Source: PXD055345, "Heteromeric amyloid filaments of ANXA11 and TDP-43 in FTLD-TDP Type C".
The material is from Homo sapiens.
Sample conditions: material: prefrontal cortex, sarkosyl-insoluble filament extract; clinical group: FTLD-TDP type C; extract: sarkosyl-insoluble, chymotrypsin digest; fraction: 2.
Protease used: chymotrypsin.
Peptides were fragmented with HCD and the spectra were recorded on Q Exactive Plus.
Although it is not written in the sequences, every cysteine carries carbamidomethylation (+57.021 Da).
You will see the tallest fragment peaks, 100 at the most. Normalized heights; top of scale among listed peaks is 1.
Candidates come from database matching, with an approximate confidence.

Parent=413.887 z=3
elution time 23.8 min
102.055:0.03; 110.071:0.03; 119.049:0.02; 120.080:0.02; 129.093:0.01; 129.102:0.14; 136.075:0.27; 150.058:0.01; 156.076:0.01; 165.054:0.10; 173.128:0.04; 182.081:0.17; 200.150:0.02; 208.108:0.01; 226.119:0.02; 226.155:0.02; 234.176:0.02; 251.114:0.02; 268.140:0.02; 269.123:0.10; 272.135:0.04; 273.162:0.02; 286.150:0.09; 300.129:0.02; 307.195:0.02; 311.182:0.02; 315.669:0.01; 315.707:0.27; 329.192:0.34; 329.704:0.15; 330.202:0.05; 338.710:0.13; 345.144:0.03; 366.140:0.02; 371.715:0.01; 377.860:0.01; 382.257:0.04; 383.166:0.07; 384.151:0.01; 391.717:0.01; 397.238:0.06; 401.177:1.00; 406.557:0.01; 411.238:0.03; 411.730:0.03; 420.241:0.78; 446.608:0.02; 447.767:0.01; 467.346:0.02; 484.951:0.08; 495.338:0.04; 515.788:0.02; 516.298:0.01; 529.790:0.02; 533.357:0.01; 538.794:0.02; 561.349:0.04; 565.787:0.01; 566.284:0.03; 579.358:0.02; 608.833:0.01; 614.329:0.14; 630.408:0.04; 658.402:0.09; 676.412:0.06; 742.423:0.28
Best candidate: ERDPKRIYY (near certain)
Modified residues: none; Elemental formula: C56H86N16O16; Theoretical neutral mass: 1238.6408 Da; Explained intensity: 62%; Backbone bonds with an ion: 7 of 8; Source protein: Glycogen phosphorylase, brain form (PYGB, P11216); Residues: 77-85; Species: Homo sapiens; Precursor neutral mass: 1238.639 Da; Order not shown by the fragments: E1-R2
Assignments:
  102.055 a1
  136.075 Y immonium
  182.081 y1
  226.155 int(PK)
  268.140 b2-H2O
  269.123 b2-NH3
  272.135 int(RD)
  286.150 b2
  345.144 y2
  371.715 y5++
  382.257 int(PKR)
  383.166 b3-H2O
  384.151 b3-NH3
  391.717 b6++
  401.177 b3
  411.730 y6-NH3++
  420.241 y6++
  495.338 int(PKRI)
  529.790 b8++
  561.349 int(KRIY)
  614.329 y4
  658.402 int(PKRIY)
  742.423 y5